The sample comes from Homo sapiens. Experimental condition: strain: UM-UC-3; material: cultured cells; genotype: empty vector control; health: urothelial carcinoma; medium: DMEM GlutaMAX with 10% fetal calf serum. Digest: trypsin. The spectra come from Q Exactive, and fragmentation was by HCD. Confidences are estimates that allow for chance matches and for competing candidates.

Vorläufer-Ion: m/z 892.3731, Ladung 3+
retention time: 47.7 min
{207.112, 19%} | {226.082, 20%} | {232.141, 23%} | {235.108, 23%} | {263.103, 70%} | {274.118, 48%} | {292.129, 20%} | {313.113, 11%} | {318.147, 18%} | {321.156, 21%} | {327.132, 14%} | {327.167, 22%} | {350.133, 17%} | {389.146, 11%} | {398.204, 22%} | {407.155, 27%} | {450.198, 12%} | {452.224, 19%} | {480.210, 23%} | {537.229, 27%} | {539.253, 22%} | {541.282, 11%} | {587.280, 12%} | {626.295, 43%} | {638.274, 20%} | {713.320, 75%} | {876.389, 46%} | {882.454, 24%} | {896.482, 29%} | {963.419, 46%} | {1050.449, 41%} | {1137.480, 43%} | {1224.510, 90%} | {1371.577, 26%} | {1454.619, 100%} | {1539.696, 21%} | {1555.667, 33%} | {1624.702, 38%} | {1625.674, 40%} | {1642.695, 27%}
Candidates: unknown